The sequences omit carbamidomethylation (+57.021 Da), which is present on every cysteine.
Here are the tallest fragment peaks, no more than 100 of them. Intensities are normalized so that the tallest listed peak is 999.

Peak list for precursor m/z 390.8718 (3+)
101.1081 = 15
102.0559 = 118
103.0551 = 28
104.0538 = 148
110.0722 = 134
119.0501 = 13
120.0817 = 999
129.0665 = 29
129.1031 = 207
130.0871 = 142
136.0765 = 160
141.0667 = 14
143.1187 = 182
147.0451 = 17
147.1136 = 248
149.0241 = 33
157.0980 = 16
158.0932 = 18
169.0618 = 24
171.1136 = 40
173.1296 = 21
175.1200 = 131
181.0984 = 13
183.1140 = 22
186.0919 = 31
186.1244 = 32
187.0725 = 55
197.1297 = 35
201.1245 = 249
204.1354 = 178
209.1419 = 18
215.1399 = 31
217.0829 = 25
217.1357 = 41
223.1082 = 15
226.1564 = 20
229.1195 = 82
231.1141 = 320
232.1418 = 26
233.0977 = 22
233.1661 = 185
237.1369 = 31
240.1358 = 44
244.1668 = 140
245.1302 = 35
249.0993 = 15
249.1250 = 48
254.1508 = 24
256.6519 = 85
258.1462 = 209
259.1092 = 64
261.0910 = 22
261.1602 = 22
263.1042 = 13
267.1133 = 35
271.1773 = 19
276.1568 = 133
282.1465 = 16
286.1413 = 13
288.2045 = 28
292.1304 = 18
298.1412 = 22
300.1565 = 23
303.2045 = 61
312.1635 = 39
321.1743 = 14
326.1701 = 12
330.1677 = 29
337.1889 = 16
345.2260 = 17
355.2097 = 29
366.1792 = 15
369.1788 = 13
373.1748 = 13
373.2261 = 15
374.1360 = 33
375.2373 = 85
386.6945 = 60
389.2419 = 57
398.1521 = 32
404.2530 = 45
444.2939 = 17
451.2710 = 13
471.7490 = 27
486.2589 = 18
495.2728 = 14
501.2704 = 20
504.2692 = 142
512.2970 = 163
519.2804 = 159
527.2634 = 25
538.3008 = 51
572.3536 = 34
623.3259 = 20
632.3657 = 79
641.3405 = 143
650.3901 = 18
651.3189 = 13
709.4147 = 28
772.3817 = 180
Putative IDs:
#1 VEGIMEHVTR 0.99
Chemical formula: C49H83N15O16S
Monoisotopic mass: 1169.5863 Da
Error: +6.2 ppm
Intensity explained: 29%
Bonds covered: 7 of 9
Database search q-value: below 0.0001
From protein: pyridoxal 5'-phosphate synthase (PDX3, A0A1D8PSU2)
Protein positions: 159-168
Precursor neutral mass: 1169.594 Da
Residues the ladder does not order: V1-E2, V8-T9
Marked peaks: 175.1200 y1+, 375.2373 y3+, 512.2970 y4+, 256.6519 y4++, 641.3405 y5+, 321.1743 y5++, 772.3817 y6+, 386.6945 y6++, 471.7490 y8++, 229.1195 b2+, 286.1413 b3+, 158.0932 y1-NH3+, 495.2728 y4-NH3+, 623.3259 y5-H2O+, 527.2634 y9-H2O++, 201.1245 a2+, 258.1462 a3+, 282.1465 int. EGI-H2O, 300.1565 int. EGI, 366.1792 int. EHV, 398.1521 int. MEH, 102.0559 Imm-E, 104.0538 Imm-M, 110.0722 Imm-H
Likely co-fragmented peptide: FLDTVGK (2+, m/z 390.22): 147.1136 y1+, 204.1354 y2+, 261.1602 b2+, 303.2045 y3+, 404.2530 y4+, 519.2804 y5+, 632.3657 y6+

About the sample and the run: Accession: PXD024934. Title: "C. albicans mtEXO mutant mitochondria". This sample is of Candida albicans origin. Digestion enzyme: trypsin. Precursors were fragmented using HCD; instrument: LTQ Orbitrap Elite.